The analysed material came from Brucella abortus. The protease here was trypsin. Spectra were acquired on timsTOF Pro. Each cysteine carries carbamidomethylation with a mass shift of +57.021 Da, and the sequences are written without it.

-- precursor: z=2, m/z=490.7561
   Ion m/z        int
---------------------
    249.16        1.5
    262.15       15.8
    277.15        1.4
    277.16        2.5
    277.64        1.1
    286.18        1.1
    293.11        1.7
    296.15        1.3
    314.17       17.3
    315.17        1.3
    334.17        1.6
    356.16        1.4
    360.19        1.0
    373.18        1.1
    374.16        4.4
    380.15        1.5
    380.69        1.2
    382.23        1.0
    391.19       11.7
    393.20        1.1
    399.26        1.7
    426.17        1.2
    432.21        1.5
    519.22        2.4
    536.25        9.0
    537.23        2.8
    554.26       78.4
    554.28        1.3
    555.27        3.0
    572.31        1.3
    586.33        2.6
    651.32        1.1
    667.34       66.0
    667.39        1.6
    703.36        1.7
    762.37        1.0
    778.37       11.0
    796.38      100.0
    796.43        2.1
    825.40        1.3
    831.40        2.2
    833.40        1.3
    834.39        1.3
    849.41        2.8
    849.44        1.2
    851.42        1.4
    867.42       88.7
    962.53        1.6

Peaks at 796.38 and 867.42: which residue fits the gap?
Observed difference: 71.04. Matching residue: alanine (A). Residue mass: 71.04.

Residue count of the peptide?
Number of residues: 8.

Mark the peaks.
y2 (262.15), y3 (391.19), y4 (554.26), y5 (667.34), y5++ (334.17), y6 (796.38), y7 (867.42), b3 (314.17), y3-H2O (373.18), y3-NH3 (374.16), y4-H2O (536.25), y4-NH3 (537.23), y6-H2O (778.37), y7-H2O (849.41), b5-H2O (572.31), a3 (286.18), int(IY) (277.16), int(YES) (380.15)

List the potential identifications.
1) IAEIYESR | almost certain, 99%

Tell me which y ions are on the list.
y2, y3, y4, y5, y6 and y7.

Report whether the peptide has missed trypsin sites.
No missed cleavages.

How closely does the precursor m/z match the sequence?
The deviation from the calculated m/z of 490.7560 is +0.2 ppm.